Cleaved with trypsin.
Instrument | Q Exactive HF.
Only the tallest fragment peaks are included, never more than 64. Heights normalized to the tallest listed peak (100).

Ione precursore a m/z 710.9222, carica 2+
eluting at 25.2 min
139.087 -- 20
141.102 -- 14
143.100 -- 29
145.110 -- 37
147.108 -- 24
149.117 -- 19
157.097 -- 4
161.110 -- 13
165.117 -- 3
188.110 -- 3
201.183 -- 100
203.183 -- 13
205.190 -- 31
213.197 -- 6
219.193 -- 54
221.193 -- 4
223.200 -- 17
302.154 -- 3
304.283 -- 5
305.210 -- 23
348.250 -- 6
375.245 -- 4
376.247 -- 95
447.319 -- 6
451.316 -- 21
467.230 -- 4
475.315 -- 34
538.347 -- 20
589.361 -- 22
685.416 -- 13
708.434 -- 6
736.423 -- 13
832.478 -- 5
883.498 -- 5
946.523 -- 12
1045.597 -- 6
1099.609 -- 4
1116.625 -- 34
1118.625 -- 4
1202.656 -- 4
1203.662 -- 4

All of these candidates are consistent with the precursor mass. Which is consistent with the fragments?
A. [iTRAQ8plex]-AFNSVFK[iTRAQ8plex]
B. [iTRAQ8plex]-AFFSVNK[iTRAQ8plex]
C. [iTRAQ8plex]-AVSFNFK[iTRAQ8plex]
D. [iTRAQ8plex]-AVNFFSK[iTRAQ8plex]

Answer: D, [iTRAQ8plex]-AVNFFSK[iTRAQ8plex]. Matching the b and y ions to the spectrum gives 3 for A, 3 for B, 5 for C and 11 for D.

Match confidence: almost certain, 99%
Ion assignments: 305.210 cleaved tag, 348.250 a1, 376.247 b1, 447.319 a2, 451.316 y1, 475.315 b2, 538.347 y2, 589.361 b3, 685.416 y3, 708.434 a4, 736.423 b4, 832.478 y4, 883.498 b5, 946.523 y5, 1045.597 y6